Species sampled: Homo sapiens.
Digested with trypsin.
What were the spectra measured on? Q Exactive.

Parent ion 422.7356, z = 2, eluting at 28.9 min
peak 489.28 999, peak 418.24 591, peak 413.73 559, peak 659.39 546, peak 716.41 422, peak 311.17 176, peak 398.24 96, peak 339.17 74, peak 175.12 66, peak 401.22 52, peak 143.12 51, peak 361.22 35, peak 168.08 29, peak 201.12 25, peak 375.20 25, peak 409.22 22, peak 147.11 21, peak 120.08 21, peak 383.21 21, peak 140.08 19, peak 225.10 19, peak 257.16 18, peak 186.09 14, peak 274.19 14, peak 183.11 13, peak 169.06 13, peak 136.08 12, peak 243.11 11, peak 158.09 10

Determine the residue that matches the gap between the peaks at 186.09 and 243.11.
A residue mass of 57.02, that of glycine (G), matches the observed gap of 57.02.

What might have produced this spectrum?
{"QGGLAGSVR": "secure"}

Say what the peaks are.
a(2) = 158.09, b(2)-H2O = 168.08, b(2)-NH3 = 169.06, y(1) = 175.12, b(2) = 186.09, b(3)-H2O = 225.10, b(3) = 243.11, y(2)-NH3 = 257.16, y(2) = 274.19, b(4)-NH3 = 339.17, y(3) = 361.22, y(4)-NH3 = 401.22, b(5)-H2O = 409.22, precursor-H2O(2+) = 413.73, y(4) = 418.24, y(5) = 489.28, y(7) = 659.39, y(8) = 716.41

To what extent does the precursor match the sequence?
The deviation from the calculated m/z of 422.7354 is +0.5 ppm.